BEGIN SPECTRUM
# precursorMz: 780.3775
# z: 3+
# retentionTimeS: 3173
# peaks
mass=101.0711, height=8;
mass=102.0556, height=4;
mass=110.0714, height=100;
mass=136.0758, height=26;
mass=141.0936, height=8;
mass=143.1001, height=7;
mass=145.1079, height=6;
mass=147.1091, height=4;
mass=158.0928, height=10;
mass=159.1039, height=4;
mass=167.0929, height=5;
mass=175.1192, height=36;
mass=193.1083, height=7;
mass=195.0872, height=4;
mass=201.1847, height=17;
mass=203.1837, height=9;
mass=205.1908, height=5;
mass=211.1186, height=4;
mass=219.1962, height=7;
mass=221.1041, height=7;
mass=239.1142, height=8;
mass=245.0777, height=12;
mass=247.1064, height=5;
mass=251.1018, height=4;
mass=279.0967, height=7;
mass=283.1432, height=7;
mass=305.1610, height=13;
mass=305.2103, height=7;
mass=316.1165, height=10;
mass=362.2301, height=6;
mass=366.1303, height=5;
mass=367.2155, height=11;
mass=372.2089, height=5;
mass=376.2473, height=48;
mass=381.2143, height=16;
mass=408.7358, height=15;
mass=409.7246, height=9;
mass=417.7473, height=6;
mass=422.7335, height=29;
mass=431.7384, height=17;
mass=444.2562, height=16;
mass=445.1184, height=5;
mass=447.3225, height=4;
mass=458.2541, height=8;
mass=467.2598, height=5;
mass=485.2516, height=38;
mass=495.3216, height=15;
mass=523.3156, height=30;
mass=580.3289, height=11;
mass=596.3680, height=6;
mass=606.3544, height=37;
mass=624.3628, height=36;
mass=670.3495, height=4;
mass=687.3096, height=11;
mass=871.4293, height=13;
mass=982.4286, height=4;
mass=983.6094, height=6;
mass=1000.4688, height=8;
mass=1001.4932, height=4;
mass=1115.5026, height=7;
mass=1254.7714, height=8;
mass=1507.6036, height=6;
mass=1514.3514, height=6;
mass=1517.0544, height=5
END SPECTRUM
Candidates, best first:
* (+304.21)-AFTHTAQYDEAISDYFR, probability 0.99
Mods: an iTRAQ 8-plex tag on the N-terminus | Elemental formula: C99[13C]7H151N26[15N]O33 | Calculated monoisotopic mass: 2338.1173 Da | Mass error: -2.8 ppm | Matched intensity: 73% | Bonds covered: 12 of 16 | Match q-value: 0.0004 | Precursor neutral mass: 2338.111 Da
Fragment annotation: 110.0714 = Imm-H, 376.2473 = b1, 485.2516 = y3, 606.3544 = b3-H2O, 624.3628 = b3, 175.1192 = y1, 523.3156 = b2, 422.7335 = b5-H2O²⁺, 136.0758 = Imm-Y, 431.7384 = b5²⁺, 381.2143 = b4²⁺, 495.3216 = a2, 305.1610 = y2-NH3, 871.4293 = y7, 245.0777 = int DE, 687.3096 = y5, 316.1165 = int DEA, 158.0928 = y1-NH3, 458.2541 = b6-H2O²⁺, 101.0711 = Imm-Q, 239.1142 = int TH, 1000.4688 = y8, 305.2103 = whole tag, 279.0967 = int YD, 1115.5026 = y9, 221.1041 = int TH-H2O, 596.3680 = a3, 366.1303 = int SDY, 372.2089 = b4-H2O²⁺, 467.2598 = b6²⁺, 982.4286 = y16²⁺, 251.1018 = int YD-CO, 102.0556 = Imm-E, 211.1186 = int TH-CO

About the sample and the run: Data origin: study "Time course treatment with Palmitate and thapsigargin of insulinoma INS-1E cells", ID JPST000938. This sample is of Rattus rattus origin. Conditions of this sample: material: INS-1E insulinoma cells; strain: INS-1E. Cleavage enzyme: trypsin. How were the spectra acquired? On LTQ Orbitrap Velos, using HCD.